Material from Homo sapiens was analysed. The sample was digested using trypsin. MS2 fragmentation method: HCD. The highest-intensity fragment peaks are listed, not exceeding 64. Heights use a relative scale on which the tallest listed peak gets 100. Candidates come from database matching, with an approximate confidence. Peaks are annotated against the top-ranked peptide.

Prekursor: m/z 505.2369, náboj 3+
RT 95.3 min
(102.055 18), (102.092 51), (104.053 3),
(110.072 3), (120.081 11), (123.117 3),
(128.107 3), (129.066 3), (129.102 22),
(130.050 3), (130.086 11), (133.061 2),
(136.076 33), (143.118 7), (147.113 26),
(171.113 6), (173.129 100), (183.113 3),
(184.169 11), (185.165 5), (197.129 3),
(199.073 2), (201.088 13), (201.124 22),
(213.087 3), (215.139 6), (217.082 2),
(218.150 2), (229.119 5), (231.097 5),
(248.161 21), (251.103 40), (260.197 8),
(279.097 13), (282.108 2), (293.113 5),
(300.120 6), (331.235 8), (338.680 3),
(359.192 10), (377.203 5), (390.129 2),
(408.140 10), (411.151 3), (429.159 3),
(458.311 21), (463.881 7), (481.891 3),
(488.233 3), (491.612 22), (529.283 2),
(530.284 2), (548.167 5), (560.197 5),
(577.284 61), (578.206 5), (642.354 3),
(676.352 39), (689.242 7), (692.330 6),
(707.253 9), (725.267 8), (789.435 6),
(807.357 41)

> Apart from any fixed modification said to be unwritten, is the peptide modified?
No, none.

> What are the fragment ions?
* 147.113 = y1
* 248.161 = y2
* 377.203 = y3
* 577.284 = y5
* 676.352 = y6
* 338.680 = y6^2
* 789.435 = y7
* 279.097 = b2
* 408.140 = b3
* 725.267 = b6
* 129.102 = y1-H2O
* 130.086 = y1-NH3
* 359.192 = y3-H2O
* 488.233 = y4-H2O
* 390.129 = b3-H2O
* 578.206 = b5-H2O
* 707.253 = b6-H2O
* 251.103 = a2
* 102.055 = E immonium
* 136.076 = Y immonium

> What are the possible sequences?
DYESTEIVAEETK, confident, 99%

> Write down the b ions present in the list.
b2, b3 and b6.